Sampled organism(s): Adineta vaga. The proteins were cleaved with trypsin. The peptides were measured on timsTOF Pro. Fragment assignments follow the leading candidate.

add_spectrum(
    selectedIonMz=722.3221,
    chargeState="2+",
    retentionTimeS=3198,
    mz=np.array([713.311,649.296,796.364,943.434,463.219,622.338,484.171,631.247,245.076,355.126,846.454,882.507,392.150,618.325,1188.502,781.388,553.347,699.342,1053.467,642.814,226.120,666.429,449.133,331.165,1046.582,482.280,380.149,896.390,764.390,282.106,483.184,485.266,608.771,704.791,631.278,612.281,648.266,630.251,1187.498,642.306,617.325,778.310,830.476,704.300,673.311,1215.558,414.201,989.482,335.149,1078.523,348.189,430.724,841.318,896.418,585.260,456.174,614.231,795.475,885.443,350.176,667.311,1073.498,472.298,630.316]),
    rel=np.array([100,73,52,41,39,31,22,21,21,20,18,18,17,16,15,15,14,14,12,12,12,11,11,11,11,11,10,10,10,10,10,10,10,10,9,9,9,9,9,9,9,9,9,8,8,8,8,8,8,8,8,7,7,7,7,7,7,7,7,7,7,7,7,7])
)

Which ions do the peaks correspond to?
713.311: parent-H2O++; 649.296: y5; 796.364: y6; 943.434: y7; 463.219: y4; 484.171: b4-NH3; 245.076: internal DE; 355.126: b3-NH3; 331.165: y3-NH3; 483.184: b4-H2O; 648.266: b5; 630.251: b5-H2O; 1187.498: y9; 778.310: b6-NH3; 348.189: y3

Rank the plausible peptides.
* QQDEFFWDSNK (confidence 90%)

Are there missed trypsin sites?
Missed sites: 0.

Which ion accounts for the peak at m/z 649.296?
The peak at m/z 649.296 is y5: the last 5 residues (WDSNK), charge 1+.

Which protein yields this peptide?
Protein farnesyltransferase subunit beta (XAT740_LOCUS3563, A0A813TDG4, Adineta ricciae), residues 594 to 604; the same sequence is also encoded elsewhere (other genes: 7).